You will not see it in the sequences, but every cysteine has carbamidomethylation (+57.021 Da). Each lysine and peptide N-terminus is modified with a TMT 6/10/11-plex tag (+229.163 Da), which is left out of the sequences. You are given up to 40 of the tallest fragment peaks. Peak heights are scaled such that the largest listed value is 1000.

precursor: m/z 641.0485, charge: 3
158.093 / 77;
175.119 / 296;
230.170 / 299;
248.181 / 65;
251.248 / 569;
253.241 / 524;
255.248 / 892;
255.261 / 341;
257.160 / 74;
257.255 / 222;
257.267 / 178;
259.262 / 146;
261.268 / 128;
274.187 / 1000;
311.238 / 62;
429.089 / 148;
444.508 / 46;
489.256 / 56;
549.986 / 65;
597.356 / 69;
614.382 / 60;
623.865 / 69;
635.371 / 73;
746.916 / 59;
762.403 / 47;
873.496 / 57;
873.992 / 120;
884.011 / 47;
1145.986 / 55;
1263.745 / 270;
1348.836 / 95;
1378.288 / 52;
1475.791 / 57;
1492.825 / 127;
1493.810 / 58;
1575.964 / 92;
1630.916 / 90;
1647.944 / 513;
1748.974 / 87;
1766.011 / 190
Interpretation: LRDKYEIVGDVR, probability 0.90
Modifications: only the fixed ones; Molecular formula: C80[13C]8H147N21[15N]2O24; Theoretical neutral mass: 1920.1198 Da; Error: +2.0 ppm; Matched intensity: 39%; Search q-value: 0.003
Assigned peaks: 158.093 y1-NH3 | 175.119 y1 | 230.170 tag ion | 257.160 y2-NH3 | 274.187 y2 | 597.356 b3-NH3 | 614.382 b3 | 623.865 b6-NH3++ | 635.371 prec-NH3+++ | 1263.745 b6 | 1630.916 b10-NH3 | 1647.944 b10

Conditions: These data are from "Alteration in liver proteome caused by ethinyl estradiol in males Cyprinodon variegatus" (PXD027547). The specimen is from Cyprinodon variegatus. Experimental condition: run type: fraction series; material: liver; sex: male; TMT mix: 5 ethinyl estradiol 100 ng/L pools and 5 solvent control (DMSO) pools; time: 7 days exposure. Cleavage enzyme: trypsin. Measurements were performed with LTQ Orbitrap Elite as the instrument.